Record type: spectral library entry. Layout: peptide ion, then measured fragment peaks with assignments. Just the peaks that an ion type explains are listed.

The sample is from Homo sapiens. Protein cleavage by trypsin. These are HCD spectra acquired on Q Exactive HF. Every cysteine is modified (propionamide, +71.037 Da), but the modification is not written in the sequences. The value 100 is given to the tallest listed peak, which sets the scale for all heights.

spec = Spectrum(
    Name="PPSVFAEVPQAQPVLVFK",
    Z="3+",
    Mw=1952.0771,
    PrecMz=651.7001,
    masses=[147.112,197.128,198.123,200.102,201.086,226.118,282.143,294.180,297.155,310.212,351.730,353.218,363.202,381.211,393.249,409.279,425.213,500.286,506.334,528.280,555.321,563.832,571.320,581.302,599.317,700.362,702.453,710.349,728.358,799.436,813.490,827.427,830.506,901.550,1012.585,1029.603,1126.660],
    heights=[14,16,8,7,5,46,8,21,17,24,5,7,8,19,14,16,17,7,12,17,9,17,6,5,20,11,61,8,100,22,17,79,5,27,8,7,13],
    annotation=["y1","y3^2","PQ-CO internal","QA internal","AE internal","PQ internal","b3","y2","PQA internal","PVL internal","y6^2","a4","b4-H2O","b4","y3","PVLV internal","PQAQ internal","a5","y4","b5","y10-NH3^2","y10^2","a6","b6-H2O","b6","a7","y6","b7-H2O","b7","a8","y7-NH3","b8","y7","y8","y9-NH3","y9","y10"]
)
Certainty: very high, 99%